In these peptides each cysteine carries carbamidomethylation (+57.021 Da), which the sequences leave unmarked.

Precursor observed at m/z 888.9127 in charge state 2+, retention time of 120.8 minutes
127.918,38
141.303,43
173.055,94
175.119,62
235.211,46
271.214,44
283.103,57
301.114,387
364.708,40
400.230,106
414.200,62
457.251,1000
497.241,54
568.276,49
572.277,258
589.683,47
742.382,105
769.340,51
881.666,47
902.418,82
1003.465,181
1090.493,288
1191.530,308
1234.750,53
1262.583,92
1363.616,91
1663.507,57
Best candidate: GDQLTATSTCGLN(+0.98)GPQR, probability 99%
Mods: deamidation on N13
Theoretical neutral mass: 1775.8108 Da
Error: +0.0 ppm
Intensity explained: 88%
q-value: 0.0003
Source protein: Uncharacterized protein (TRIADDRAFT_24524, B3RUG1)
Ion assignments:
457.251: y4
301.114: b3
1191.530: y11
1090.493: y10
572.277: y5
1003.465: y9
400.230: y3
742.382: y7
173.055: b2
1262.583: y12
1363.616: y13
902.418: y8
414.200: b4
175.119: y1
283.103: b3-H2O
497.241: b5-H2O
568.276: b6-H2O

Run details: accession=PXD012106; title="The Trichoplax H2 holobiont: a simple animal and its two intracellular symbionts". Source species: Trichoplax sp. H2. The sample: material: whole animals. Digestion: trypsin. Mass spectrometer: Q Exactive. Fragmentation method: HCD.